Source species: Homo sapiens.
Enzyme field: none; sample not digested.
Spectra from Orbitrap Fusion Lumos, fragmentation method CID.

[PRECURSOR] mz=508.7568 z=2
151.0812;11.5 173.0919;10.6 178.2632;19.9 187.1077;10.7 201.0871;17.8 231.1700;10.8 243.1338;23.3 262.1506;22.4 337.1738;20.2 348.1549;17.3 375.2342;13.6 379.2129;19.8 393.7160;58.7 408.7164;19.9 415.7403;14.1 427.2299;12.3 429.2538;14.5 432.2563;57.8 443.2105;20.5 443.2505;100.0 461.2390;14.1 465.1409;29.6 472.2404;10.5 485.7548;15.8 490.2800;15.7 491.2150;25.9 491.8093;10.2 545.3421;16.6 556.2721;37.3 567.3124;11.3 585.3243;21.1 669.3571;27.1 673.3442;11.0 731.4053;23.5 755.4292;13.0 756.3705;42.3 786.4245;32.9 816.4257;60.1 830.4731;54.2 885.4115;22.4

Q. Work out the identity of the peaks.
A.
427.23 y4
556.27 y5
669.36 y6
816.43 y7
408.72 y7^2+
201.09 b2
348.15 b3
461.24 b4
885.41 b8
443.21 b8^2+
173.09 a2

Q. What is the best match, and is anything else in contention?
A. {"AEFIETHGI": "99%"}

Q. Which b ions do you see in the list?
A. b2, b3, b4 and b8.

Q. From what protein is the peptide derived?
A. Rho GTPase-activating protein 31 (ARHGAP31, Q2M1Z3), residues 42 to 50.

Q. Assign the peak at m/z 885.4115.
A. m/z 885.4115 is identified as b8, representing the first 8 residues (AEFIETHG), charge 1+.

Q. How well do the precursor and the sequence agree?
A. Theory gives m/z 508.7560; the error is then +1.6 ppm.